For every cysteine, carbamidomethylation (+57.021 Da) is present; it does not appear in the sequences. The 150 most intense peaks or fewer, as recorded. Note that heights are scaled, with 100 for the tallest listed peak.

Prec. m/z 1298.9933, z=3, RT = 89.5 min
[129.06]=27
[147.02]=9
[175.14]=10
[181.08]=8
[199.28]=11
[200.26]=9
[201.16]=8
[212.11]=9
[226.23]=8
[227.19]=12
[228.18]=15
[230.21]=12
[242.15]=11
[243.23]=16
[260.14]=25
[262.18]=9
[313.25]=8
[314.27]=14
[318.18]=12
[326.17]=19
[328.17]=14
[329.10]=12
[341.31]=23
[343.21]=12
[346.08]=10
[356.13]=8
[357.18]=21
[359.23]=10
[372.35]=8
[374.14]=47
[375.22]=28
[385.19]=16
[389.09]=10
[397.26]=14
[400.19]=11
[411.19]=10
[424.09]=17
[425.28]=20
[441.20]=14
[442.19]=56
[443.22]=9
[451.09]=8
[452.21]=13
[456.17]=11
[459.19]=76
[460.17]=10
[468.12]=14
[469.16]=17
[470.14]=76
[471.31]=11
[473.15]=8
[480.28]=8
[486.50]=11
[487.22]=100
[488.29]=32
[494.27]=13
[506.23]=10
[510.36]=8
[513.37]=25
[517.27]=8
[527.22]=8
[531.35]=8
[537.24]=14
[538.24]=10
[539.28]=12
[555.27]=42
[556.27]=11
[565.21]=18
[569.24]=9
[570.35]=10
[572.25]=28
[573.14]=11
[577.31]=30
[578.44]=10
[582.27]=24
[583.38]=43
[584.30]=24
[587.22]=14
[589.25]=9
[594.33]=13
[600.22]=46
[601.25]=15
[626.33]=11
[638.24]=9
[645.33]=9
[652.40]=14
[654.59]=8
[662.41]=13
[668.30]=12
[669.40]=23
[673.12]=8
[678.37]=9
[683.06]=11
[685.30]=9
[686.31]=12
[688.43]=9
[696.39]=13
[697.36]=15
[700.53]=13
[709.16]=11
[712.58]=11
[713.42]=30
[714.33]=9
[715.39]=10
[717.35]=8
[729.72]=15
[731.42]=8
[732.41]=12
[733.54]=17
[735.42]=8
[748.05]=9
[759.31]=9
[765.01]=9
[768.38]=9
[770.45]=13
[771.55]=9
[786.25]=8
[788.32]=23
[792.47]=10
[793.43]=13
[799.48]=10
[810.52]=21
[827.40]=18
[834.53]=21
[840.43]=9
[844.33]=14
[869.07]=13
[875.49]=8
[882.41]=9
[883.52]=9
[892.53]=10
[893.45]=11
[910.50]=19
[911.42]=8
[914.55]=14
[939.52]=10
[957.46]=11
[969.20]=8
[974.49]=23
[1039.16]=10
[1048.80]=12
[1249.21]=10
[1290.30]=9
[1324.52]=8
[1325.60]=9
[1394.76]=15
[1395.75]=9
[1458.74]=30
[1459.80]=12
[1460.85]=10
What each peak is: 147.02 y1+, 359.23 y3+, 506.23 y4+, 577.31 y5+, 733.54 y7+, 834.53 y8+, 1459.80 y15+, 1249.21 y25++, 374.14 b4+, 487.22 b5+, 600.22 b6+, 713.42 b7+, 827.40 b8+, 974.49 b9+, 243.23 y2-NH3+, 341.31 y3-H2O+, 715.39 y7-H2O+, 356.13 b4-H2O+, 470.14 b5-NH3+, 583.38 b6-NH3+, 696.39 b7-NH3+, 957.46 b9-NH3+, 459.19 a5+, 242.15 y2-H2O+ or b3-H2O+, 260.14 b3+ or y2+, 582.27 b6-H2O+ or y11++, 799.48 a8+ or y24+++, 471.31 b5-NH3+ iso1, 488.29 b5+ iso1, 578.44 y5+ iso1, 601.25 b6+ iso1, 714.33 b7+ iso1, 1460.85 y15+ iso1
Hits:
1) SGDNIILNM[+15.9949]PNNVTFDSSSATLKPAGADTLTGVAM[+15.9949]VLK (confidence 90%)
Mods: oxidation on M9 and oxidation on M35
Chemical formula: C166H276N44O59S2
Calculated mass: 3893.9391 Da
Precursor mass error: +4.9 ppm
Share of listed intensity explained: 35%
Observed mass: 3893.958 Da

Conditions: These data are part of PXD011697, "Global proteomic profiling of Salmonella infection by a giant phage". The sample: organism: Salmonella enterica serovar Typhimurium; material: cells; medium: M9CA medium with glucose. Enzymatic digestion was performed using trypsin. The peptides were measured on Orbitrap Fusion Lumos. Fragment m/z values are accurate only to about 0.5.